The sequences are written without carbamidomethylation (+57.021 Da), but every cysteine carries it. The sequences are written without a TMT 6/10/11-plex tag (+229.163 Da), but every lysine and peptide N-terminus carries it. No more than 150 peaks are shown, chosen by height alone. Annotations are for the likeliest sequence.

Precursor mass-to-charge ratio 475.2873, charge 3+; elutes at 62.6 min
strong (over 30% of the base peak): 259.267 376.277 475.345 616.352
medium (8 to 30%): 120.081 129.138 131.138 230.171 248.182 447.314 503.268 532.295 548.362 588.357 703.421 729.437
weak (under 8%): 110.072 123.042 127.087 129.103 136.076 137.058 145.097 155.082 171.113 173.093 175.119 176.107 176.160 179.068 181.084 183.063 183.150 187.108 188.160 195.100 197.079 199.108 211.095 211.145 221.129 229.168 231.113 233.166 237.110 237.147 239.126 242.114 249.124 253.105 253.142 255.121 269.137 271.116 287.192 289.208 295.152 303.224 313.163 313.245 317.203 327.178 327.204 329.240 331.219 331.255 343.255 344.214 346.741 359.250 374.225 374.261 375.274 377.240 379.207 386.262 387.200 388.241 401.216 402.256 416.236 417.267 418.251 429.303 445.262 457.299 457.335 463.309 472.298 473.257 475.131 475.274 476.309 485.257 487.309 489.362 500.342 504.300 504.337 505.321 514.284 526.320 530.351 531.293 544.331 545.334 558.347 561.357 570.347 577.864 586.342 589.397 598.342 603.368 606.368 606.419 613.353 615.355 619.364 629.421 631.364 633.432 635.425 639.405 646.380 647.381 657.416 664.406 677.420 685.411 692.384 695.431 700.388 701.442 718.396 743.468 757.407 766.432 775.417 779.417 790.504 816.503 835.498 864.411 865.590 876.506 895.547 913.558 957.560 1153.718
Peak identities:
376.277: y1 +K
447.314: y2 +A
548.362: y3 +T
695.431: y4 +F
287.192: b1 +G
416.236: b2 +E
503.268: b3 +S
616.352: b4 +L
729.437: b5 +I
876.506: b6 +F
359.250: y1-NH3
429.303: y2-H2O
530.351: y3-H2O
677.420: y4-H2O
790.504: y5-H2O
485.257: b3-H2O
598.342: b4-H2O
388.241: a2
588.357: a4
701.442: a5
120.081: imm. F
230.171: intact tag
129.138: reporter ion
131.138: reporter ion
Interpretation: GESLIFTAK [0.85] / other [0.15]
Mods: only the fixed ones
Precursor error: -6.1 ppm
Intensity explained: 42%
Bond coverage: 8 of 8
Neutral mass: 1422.840 Da

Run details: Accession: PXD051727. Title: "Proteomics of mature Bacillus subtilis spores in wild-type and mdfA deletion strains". The sample originates from Bacillus subtilis PY79. Experimental condition: strain: PY79; material: mature spores; extract: high pH reversed-phase peptide fraction; fraction: 5. Digestion was done with trypsin. Instrument for these spectra: Orbitrap Fusion.